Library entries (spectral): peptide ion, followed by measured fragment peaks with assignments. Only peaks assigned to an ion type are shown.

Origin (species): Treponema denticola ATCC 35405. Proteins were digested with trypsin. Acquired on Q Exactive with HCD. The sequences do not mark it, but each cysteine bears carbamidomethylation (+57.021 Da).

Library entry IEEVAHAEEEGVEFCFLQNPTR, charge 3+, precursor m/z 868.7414
```
120.081 <1.00> = immonium F
133.043 <0.23> = immonium C(cam)
175.119 <0.33> = y1
209.104 <0.13> = AH internal
215.139 <0.21> = a2
243.133 <0.25> = b2
280.112 <0.21> = FC-CO internal
308.107 <0.27> = FC internal
356.193 <0.26> = y3-NH3
372.177 <0.10> = b3
373.220 <0.68> = y3
470.237 <0.18> = y4-NH3
487.263 <0.67> = y4
597.767 <0.10> = b11²⁺
598.292 <0.17> = y5-NH3
615.322 <0.65> = y5
651.348 <0.10> = a6
679.343 <0.21> = b6
728.406 <0.62> = y6
750.379 <0.24> = b7
875.474 <0.71> = y7
879.422 <0.22> = b8
1008.464 <0.19> = b9
1035.505 <0.58> = y8
1137.508 <0.19> = b10
1182.574 <0.39> = y9
1194.528 <0.50> = b11
1265.603 <0.09> = a12
1293.599 <0.25> = b12
1311.616 <0.23> = y10
1422.643 <0.19> = b13
```
Conf.: 99%

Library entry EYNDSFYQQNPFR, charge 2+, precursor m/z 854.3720
```
120.081 <0.33> = immonium F
136.076 <1.00> = immonium Y
175.119 <0.47> = y1
230.078 <0.23> = ND internal
265.118 <0.70> = a2
275.103 <0.24> = b2-H2O
389.146 <0.30> = b3-H2O
402.214 <0.25> = y3-NH3
419.240 <0.67> = y3
504.171 <0.13> = b4-H2O
516.257 <0.19> = y4-NH3
533.284 <0.36> = y4
661.343 <0.35> = y5
772.376 <0.17> = y6-NH3
789.401 <0.49> = y6
952.464 <0.83> = y7
1099.533 <0.44> = y8
1186.566 <0.44> = y9
1301.592 <0.24> = y10
1415.635 <0.23> = y11
```
Conf.: 99%

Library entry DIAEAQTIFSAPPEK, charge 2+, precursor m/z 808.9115
```
120.081 <0.29> = immonium F
129.103 <0.30> = y1-H2O
130.087 <0.10> = y1-NH3
147.113 <0.17> = y1
169.097 <0.09> = AP internal
173.092 <0.08> = AE-CO internal
201.088 <0.20> = AE internal
201.124 <0.54> = a2
227.103 <0.07> = PE internal
229.118 <0.33> = b2
230.113 <0.07> = QT internal
258.145 <0.07> = y2-H2O
272.124 <0.11> = AEA internal
300.156 <0.15> = b3
324.156 <0.07> = PPE internal
373.209 <0.18> = y3
429.199 <0.06> = b4
452.252 <0.08> = y4-H2O
470.262 <1.00> = y4
541.302 <0.08> = y5
628.327 <0.10> = y6
775.400 <0.12> = y7
```
Conf.: 99%

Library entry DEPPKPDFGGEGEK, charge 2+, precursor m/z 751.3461
```
129.102 <0.79> = y1-H2O
130.087 <0.23> = y1-NH3
147.113 <0.32> = y1
187.072 <0.08> = GE internal
195.113 <0.08> = PP internal
217.082 <0.20> = a2
226.155 <0.52> = PK internal
245.077 <0.24> = b2
323.208 <0.54> = PPK internal
333.178 <0.18> = y3
532.259 <0.07> = y10²⁺
535.291 <0.10> = PPKPD internal
576.262 <0.13> = y6
580.783 <0.11> = y11²⁺
603.238 <0.08> = PDFGGE internal
629.310 <0.99> = y12²⁺
684.829 <0.06> = y13-H2O²⁺
723.339 <0.44> = y7
838.357 <0.06> = y8
917.402 <0.11> = y9-H2O
935.412 <1.00> = y9
1063.510 <0.15> = y10
1160.559 <0.32> = y11
1257.608 <0.06> = y12
```
Conf.: 99%

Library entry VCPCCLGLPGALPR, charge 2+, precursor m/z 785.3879
```
133.043 <0.14> = immonium C(cam)
175.119 <0.13> = y1
226.119 <0.08> = PGA internal
230.096 <0.23> = CP-CO internal
232.112 <0.11> = a2
255.145 <0.14> = y2-NH3
258.091 <0.37> = CP internal
260.107 <0.17> = b2
272.172 <0.22> = y2
321.068 <0.07> = CC internal
339.203 <0.07> = LPGA internal
418.122 <0.33> = CPC internal
531.206 <0.08> = PCCL internal
588.227 <0.08> = PCCLG internal
593.341 <0.07> = y6-NH3
610.368 <1.00> = y6
701.312 <0.08> = PCCLGL internal
723.452 <0.12> = y7
780.473 <0.67> = y8
893.557 <0.32> = y9
1053.589 <0.41> = y10
1213.620 <0.17> = y11
1310.673 <0.69> = y12
```
Conf.: 99%